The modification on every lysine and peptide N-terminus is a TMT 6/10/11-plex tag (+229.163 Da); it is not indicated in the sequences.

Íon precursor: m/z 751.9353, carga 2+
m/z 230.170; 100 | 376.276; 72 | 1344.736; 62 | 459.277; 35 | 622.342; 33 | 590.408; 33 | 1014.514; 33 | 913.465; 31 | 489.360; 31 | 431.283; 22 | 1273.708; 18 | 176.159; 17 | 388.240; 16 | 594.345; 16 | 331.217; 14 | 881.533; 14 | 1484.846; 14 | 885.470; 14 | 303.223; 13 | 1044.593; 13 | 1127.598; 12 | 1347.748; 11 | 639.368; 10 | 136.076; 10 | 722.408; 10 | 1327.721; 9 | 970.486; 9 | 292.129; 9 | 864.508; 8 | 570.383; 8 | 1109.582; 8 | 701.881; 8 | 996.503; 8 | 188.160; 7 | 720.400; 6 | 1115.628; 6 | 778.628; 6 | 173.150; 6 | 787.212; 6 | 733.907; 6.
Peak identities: 376.28 y1, 489.36 y2, 590.41 y3, 881.53 y5, 1044.59 y6, 1115.63 y7, 331.22 b1, 388.24 b2, 459.28 b3, 622.34 b4, 913.47 b6, 1014.51 b7, 1127.60 b8, 864.51 y5-17, 996.50 b7-18, 1109.58 b8-18, 303.22 a1, 431.28 a3, 594.35 a4, 885.47 a6, 292.13 int YQ, 136.08 imm. Y, 230.17 tag ion
Best hit: TGAYQYTIK, near certain
PTMs: only the fixed ones; Monoisotopic mass: 1501.8546 Da; Mass error: +0.9 ppm; Share of listed intensity explained: 72%; Bonds covered: 7 of 8; Residues the ladder does not order: Q5-Y6

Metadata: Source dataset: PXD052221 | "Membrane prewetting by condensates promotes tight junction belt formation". The sample under study is from Canis lupus familiaris. The sample: strain: MDCK-II. Peptides were generated by digestion with trypsin. Instrument | Orbitrap Fusion Lumos.